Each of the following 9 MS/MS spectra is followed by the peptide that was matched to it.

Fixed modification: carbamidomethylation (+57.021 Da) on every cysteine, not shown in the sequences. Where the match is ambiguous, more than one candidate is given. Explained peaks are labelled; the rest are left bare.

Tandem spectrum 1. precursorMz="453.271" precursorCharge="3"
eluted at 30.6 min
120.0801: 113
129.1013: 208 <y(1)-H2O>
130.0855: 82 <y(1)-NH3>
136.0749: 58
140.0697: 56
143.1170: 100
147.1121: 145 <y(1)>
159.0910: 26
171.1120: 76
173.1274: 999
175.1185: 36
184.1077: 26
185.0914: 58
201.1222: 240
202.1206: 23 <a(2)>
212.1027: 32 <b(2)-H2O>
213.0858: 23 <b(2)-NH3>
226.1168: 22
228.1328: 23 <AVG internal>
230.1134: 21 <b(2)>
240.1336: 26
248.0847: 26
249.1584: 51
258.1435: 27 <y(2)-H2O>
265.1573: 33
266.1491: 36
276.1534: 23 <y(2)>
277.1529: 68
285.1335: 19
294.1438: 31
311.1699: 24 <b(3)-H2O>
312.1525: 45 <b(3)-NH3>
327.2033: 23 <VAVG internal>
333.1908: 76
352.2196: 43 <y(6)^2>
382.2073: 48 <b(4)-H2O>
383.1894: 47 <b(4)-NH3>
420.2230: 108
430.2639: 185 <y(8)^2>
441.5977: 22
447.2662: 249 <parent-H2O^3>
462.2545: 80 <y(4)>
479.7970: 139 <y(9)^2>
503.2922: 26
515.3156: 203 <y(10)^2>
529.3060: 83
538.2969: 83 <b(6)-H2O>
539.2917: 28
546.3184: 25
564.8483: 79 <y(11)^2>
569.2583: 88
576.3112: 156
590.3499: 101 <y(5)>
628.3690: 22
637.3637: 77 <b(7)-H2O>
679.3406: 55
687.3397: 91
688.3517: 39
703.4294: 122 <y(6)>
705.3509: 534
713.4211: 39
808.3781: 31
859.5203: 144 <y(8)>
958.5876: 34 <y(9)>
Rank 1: QTVAVGVIKSVEK, probability 99%
Modifications: none
Stretches of unproven order: Q1-T2, G6-V7, S10-V11

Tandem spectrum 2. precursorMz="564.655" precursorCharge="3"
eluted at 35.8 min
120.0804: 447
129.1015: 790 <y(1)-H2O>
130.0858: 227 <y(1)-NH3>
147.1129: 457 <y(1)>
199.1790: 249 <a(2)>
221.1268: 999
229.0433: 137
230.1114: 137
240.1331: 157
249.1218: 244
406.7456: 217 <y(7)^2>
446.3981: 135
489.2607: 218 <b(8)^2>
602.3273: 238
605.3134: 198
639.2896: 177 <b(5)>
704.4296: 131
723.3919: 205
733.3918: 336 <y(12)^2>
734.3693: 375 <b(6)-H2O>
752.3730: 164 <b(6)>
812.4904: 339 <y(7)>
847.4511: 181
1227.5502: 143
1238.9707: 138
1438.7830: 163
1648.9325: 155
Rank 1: LIHCDLKPENVLLK, probability 90%
Modifications: only the fixed ones
Stretches of unproven order: H3-D5, E9-L13

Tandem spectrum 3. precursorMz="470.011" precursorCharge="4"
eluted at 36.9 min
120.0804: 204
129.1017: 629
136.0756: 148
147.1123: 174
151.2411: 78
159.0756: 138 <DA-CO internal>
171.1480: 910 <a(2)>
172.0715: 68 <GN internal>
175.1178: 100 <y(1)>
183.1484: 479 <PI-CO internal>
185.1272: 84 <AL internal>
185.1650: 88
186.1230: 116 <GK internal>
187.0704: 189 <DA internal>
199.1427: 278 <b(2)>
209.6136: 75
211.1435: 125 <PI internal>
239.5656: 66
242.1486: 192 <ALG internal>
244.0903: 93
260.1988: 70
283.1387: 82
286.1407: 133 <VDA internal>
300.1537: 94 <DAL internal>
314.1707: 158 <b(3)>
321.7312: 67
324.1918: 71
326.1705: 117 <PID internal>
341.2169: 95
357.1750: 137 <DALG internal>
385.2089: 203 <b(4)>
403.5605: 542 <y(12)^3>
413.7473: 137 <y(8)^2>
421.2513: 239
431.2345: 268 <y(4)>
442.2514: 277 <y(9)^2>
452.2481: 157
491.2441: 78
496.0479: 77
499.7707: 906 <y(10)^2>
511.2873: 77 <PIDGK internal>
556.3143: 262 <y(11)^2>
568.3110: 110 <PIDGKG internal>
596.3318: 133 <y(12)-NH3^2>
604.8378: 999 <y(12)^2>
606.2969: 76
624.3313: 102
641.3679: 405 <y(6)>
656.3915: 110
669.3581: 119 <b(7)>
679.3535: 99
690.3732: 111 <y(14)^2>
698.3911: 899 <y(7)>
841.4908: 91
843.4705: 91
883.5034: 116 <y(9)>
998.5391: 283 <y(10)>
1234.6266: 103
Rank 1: VVDALGNPIDGKGPIANAR, probability 99%
Modifications: none
Stretches of unproven order: G6-N7, P14-I15, A16-A18

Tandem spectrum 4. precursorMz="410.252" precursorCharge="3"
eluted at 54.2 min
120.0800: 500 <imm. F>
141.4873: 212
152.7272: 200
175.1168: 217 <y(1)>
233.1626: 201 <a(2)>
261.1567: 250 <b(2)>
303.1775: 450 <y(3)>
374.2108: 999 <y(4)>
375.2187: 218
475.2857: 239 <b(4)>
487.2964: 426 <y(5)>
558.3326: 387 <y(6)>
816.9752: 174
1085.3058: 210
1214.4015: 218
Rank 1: FLLTPVAIAAGR, probability 99%
Modifications: none
Stretches of unproven order: F1-L2, L3-T4, P5-V6, A10-G11

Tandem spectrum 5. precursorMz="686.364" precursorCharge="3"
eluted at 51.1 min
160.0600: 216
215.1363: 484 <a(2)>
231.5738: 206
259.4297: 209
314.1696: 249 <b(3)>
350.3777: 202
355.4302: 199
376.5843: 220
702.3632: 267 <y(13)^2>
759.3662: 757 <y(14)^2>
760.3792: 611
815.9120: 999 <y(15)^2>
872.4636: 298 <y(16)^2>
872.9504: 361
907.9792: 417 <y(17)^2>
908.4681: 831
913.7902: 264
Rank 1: ELALLNGTFRPEDLANGAR, probability 90%
Modifications: none
Stretches of unproven order: E1-L2, G7-R19

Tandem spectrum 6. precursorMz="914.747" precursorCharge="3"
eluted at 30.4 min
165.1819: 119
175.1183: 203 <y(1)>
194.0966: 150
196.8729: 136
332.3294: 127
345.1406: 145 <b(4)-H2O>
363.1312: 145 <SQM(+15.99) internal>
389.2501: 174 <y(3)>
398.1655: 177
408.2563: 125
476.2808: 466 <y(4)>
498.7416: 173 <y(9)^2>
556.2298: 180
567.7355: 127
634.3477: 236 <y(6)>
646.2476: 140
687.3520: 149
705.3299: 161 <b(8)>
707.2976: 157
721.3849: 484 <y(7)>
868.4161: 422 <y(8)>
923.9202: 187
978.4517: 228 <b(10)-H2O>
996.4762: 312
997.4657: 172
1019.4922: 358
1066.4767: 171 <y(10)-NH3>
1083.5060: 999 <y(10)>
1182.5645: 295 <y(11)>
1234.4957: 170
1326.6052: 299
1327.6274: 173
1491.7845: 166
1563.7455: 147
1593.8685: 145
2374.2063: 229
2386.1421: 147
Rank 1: STSSASALQYGSEM(+15.99)GSVSQM(+15.99)SSASTLR, probability 90%
Modifications: oxidation on M14 and oxidation on M20
Stretches of unproven order: S1-L8, Q9-S16, S22-A23, T25-L26

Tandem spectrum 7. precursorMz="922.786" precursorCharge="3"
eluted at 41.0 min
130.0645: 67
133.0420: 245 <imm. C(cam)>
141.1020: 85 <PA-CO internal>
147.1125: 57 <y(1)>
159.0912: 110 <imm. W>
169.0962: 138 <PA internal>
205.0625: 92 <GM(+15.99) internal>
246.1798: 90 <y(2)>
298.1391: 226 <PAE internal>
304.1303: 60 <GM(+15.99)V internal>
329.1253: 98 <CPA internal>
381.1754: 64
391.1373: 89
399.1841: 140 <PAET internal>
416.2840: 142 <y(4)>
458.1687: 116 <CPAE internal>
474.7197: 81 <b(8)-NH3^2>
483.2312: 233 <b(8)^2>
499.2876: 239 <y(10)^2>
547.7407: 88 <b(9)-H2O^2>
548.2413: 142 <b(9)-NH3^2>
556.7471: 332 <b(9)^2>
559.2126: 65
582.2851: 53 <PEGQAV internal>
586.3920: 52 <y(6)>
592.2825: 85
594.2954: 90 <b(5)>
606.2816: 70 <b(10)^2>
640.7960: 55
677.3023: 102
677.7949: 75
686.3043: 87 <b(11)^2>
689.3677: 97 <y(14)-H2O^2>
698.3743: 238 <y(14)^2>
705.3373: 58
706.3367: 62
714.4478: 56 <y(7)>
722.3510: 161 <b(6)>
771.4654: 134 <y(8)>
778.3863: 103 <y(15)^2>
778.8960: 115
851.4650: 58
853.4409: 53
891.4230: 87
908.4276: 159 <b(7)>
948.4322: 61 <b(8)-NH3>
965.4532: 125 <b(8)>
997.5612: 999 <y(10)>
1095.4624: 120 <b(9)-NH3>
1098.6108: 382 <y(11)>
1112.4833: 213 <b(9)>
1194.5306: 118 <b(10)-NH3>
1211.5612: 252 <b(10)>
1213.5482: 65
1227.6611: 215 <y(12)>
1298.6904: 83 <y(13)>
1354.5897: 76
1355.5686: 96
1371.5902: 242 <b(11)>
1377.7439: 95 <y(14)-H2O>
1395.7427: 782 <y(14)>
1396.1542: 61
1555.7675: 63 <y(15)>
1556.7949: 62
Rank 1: QLHNTQWGM(+15.99)VCPAETPEGQAVGLVK, probability 99%
Modifications: oxidation on M9
Stretches of unproven order: Q1-T5, P16-E17, A20-V21, G22-L23

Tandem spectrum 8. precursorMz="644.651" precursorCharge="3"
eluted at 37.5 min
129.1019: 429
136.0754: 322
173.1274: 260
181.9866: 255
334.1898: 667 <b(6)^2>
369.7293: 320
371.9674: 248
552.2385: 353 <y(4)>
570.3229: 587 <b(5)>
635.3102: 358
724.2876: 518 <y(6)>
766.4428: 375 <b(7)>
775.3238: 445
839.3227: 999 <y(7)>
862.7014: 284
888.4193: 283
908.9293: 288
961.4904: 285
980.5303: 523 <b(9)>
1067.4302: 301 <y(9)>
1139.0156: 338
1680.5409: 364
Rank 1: IKVDNPVVDLDGDEM(+15.99)TR, probability 99%
Modifications: oxidation on M15
Stretches of unproven order: I1-N5, G12-D13, E14-R17

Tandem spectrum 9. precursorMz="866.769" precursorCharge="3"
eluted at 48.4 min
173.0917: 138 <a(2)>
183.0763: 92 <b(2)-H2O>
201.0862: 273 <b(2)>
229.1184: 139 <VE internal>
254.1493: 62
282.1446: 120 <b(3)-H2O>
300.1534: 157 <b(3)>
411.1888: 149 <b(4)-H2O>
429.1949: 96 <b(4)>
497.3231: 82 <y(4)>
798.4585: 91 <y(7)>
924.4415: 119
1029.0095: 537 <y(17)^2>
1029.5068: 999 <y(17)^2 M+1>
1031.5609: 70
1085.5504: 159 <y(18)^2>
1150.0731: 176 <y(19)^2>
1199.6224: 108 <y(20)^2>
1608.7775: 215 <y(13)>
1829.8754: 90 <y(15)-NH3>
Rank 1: EAVELPLTHPEYYEEMGIRPPK, probability 90%
Modifications: none
Stretches of unproven order: E1-A2, P6-H9, P10-E15, M16-I18, R19-K22

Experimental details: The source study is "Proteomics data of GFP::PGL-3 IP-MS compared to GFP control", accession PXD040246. Derived from Caenorhabditis elegans. Experimental condition: material: embryos; treatment: heat stress (26 °C); extract: GFP-Trap immunoprecipitation. Digest: trypsin. How were the spectra acquired? On Orbitrap Exploris 480, using HCD.